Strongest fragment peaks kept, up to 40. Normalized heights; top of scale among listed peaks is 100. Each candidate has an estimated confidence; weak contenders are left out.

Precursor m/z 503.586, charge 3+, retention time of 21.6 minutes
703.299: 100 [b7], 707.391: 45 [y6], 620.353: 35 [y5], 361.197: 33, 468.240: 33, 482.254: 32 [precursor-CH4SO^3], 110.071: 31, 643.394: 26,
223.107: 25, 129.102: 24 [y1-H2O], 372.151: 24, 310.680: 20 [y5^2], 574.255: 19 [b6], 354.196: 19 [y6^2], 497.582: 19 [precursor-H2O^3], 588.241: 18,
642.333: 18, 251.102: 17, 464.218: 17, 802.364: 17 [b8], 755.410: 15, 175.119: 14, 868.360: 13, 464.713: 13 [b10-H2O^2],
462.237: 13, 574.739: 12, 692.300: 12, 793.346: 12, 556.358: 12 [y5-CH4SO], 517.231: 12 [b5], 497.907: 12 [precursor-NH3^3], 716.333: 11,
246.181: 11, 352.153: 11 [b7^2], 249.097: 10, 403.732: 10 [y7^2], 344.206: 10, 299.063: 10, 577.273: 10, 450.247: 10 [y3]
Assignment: SRSGEGEVSGLM[Oxidation]RK (90%)
Modifications: oxidation on M12; Formula: C59H105N21O23S; Calculated monoisotopic mass: 1507.7413 Da; Matched intensity: 51%; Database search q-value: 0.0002; Protein: Transcription intermediary factor 1-beta (TRIM28, Q13263); Taxon: Homo sapiens; Observed mass: 1507.736 Da; Stretches of unproven order: S1-E5, G10-L11, M12-K14

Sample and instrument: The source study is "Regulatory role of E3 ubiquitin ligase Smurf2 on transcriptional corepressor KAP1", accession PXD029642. Taxonomy: Homo sapiens. Conditions of this sample: strain: HEK293T; material: cells; genotype: FLAG-KAP1 overexpression. Digestion protease: trypsin. These are HCD spectra acquired on Q Exactive.